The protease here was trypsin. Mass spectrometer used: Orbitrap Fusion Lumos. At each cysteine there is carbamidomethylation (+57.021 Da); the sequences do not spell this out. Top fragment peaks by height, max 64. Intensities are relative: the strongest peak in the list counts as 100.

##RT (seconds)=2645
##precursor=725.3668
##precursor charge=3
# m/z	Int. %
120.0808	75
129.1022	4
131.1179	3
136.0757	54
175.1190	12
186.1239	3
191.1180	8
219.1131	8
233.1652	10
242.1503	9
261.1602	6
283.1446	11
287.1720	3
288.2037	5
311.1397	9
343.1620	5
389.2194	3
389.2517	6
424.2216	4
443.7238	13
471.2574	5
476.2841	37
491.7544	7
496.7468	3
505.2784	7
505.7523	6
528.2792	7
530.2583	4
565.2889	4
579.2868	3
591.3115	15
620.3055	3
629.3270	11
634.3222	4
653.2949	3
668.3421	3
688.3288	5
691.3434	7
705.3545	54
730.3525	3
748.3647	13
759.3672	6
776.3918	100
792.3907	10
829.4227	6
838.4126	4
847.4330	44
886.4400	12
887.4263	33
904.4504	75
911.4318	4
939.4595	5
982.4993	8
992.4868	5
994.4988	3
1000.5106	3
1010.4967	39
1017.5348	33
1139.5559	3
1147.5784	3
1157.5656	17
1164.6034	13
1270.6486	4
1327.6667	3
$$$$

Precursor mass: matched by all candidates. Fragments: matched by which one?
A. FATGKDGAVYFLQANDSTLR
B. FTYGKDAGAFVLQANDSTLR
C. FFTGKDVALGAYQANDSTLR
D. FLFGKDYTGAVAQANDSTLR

It's A: FATGKDGAVYFLQANDSTLR.

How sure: 99%
Identified fragments: 175.1190 y1, 288.2037 y2, 389.2517 y3, 476.2841 y4, 591.3115 y5, 705.3545 y6, 776.3918 y7, 904.4504 y8, 1017.5348 y9, 1164.6034 y10, 1327.6667 y11, 219.1131 b2, 505.2784 b5, 620.3055 b6, 748.3647 b8, 847.4330 b9, 424.2216 b9^2, 1010.4967 b10, 505.7523 b10^2, 1157.5656 b11, 579.2868 b11^2, 1270.6486 b12, 792.3907 b15^2, 186.1239 y3-18^2, 688.3288 y6-17, 759.3672 y7-17, 886.4400 y8-18, 887.4263 y8-17, 443.7238 y8-18^2, 1147.5784 y10-17, 730.3525 b8-18, 829.4227 b9-18, 992.4868 b10-18, 496.7468 b10-18^2, 1139.5559 b11-18, 691.3434 b13-17^2, 191.1180 a2, 982.4993 a10, 233.1652 internal FL-28, 242.1503 internal LQ, 261.1602 internal FL, 283.1446 internal YF-28, 287.1720 internal TGK, 311.1397 internal YF, 343.1620 internal DGAV, 389.2194 internal FLQ, 120.0808 imm(F), 136.0757 imm(Y)